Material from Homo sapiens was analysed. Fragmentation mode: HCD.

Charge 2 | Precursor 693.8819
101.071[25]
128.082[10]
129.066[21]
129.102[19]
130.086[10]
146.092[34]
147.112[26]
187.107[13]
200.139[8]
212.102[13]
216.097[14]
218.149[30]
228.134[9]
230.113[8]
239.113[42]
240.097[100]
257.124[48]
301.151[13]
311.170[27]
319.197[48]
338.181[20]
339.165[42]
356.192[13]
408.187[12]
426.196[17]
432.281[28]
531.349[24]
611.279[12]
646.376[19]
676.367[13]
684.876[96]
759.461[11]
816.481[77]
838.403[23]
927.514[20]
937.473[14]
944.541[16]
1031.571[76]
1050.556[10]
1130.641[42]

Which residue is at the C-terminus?
Lysine (K).

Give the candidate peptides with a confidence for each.
QQVSQGLDVLTAK
Probability: 99%

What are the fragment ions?
240.097 b2-NH3+
684.876 precursor-H2O++
816.481 y8+
1031.571 y10+
319.197 y3+
257.124 b2+
239.113 b2-H2O+
339.165 b3-NH3+
1130.641 y11+
218.149 y2+
432.281 y4+
147.112 y1+
101.071 a1+
531.349 y5+
838.403 b8-H2O+
338.181 b3-H2O+
927.514 y9-NH3+
129.102 y1-H2O+
646.376 y6+
426.196 b4-NH3+
944.541 y9+
216.097 int(SQ)
937.473 b9-H2O+
356.192 b3+
187.107 int(VS)
611.279 b6-NH3+
759.461 y7+
130.086 y1-NH3+
1050.556 b10-H2O+
228.134 int(QV)
200.139 y2-H2O+

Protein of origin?
Vinculin (VCL, P18206), residues 354 to 366.

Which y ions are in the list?
y1, y2, y3, y4, y5, y6, y7, y8, y9, y10 and y11.